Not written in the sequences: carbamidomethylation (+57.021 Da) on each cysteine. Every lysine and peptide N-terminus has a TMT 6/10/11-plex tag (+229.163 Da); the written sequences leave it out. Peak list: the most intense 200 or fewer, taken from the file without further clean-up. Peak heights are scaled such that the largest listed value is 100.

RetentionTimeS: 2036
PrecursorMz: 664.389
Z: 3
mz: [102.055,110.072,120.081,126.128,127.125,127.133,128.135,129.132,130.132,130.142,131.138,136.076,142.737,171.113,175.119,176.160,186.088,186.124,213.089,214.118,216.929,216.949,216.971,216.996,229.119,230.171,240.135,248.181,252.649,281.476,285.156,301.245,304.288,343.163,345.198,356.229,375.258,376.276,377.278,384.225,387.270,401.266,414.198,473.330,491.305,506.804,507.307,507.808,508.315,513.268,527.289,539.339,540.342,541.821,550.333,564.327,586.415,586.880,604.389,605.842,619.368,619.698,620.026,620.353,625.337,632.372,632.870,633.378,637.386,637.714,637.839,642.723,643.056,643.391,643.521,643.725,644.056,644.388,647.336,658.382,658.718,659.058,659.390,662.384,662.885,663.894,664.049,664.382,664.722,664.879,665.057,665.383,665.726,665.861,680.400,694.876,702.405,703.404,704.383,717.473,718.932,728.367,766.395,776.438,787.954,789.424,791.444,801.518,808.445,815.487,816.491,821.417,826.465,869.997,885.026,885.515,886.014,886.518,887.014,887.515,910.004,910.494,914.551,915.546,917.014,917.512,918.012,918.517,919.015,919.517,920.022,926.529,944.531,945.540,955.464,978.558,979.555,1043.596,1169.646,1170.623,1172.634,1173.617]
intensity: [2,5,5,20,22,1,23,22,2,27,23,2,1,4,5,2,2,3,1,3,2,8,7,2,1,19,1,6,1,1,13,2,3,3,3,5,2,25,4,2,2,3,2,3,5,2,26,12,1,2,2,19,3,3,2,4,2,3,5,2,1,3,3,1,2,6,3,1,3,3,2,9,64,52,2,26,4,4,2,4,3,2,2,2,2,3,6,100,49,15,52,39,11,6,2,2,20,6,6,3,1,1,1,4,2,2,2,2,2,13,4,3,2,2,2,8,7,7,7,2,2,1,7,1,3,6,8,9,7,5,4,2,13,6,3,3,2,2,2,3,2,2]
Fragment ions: 126.128 [reporter ion] | 127.125 [reporter ion] | 127.133 [reporter ion] | 128.135 [reporter ion] | 129.132 [reporter ion] | 130.132 [reporter ion] | 130.142 [reporter ion] | 131.138 [reporter ion] | 230.171 [tag ion] | 345.198 [b1] | 376.276 [y1] | 377.278 [y1 isotope] | 401.266 [b3(2+)] | 491.305 [y2] | 507.307 [b5(2+)] | 507.808 [b5(2+) isotope] | 564.327 [b6(2+)] | 604.389 [y3] | 637.839 [b7(2+)] | 643.056 [prec-64(3+)] | 643.391 [prec-64(3+) isotope] | 643.725 [prec-64(3+) 2nd isotope] | 644.056 [prec-64(3+) 3rd isotope] | 658.382 [prec-18(3+)] | 658.718 [prec-18(3+) isotope] | 659.058 [prec-18(3+) 2nd isotope] | 659.390 [prec-18(3+) 3rd isotope] | 717.473 [y4] | 801.518 [b3] | 808.445 [b10(2+)] | 914.551 [y6-64] | 978.558 [y6] | 979.555 [y6 isotope] | 1172.634 [y8-18] | 1173.617 [y8-17]
What it could be:
1. DVKPDNM(ox)LLDK (confidence 0.99)
Molecular formula: C79[13C]12H154N17[15N]3O26S
Order not fixed by the main ion series: V2-K3, P4-D5

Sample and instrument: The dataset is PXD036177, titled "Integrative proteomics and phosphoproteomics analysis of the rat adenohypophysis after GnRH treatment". Organism of origin: Rattus norvegicus. Sample conditions: material: adenohypophysis; multiplexed conditions: negative control and GnRH (gonadorelin) treated. Protein digestion was performed with trypsin. Which instrument and fragmentation? Q Exactive HF and HCD.